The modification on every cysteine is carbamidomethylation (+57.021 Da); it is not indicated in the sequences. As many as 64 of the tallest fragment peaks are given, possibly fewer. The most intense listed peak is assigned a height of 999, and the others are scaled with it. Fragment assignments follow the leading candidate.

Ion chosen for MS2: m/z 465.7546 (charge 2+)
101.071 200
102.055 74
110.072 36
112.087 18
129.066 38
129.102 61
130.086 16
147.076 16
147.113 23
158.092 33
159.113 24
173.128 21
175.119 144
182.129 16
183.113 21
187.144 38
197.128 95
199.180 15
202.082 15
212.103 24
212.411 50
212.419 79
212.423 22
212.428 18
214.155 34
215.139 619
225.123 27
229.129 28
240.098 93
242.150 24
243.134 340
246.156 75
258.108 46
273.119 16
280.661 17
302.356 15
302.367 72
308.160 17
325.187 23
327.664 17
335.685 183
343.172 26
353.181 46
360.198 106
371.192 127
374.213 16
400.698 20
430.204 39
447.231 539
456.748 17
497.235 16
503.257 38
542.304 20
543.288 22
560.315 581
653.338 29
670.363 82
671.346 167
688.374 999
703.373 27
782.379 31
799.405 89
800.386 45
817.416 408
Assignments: [(101.07, "Q immonium"), (102.06, "E immonium"), (112.09, "R-NH3 immonium"), (158.09, "y1-NH3"), (175.12, "y1"), (202.08, "internal SN"), (214.16, "internal QL-CO"), (215.14, "a2"), (225.12, "b2-H2O"), (229.13, "y2-NH3"), (240.10, "internal EQ-H2O"), (242.15, "internal QL"), (243.13, "b2"), (246.16, "y2"), (258.11, "internal EQ"), (273.12, "internal SNA"), (280.66, "y5++"), (335.69, "y6-H2O++"), (343.17, "y3-NH3"), (353.18, "b3-H2O"), (360.20, "y3"), (371.19, "b3"), (400.70, "y7-NH3++"), (430.20, "y4-NH3"), (447.23, "y4"), (456.75, "prec-H2O++"), (542.30, "y5-H2O"), (543.29, "y5-NH3"), (560.32, "y5"), (670.36, "y6-H2O"), (671.35, "y6-NH3"), (688.37, "y6"), (799.41, "y7-H2O"), (800.39, "y7-NH3"), (817.42, "y7")]
Candidate: IEQLSNAR
Estimated probability: 0.99
Mods: none
Explained intensity: 85%
Bonds covered: 7 of 7
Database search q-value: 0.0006
Neutral mass: 929.495 Da
Order taken from the database: none

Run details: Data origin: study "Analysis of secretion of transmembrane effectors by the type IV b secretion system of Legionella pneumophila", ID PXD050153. organism=Legionella pneumophila. Digested with trypsin. Which instrument and fragmentation? Q Exactive and HCD.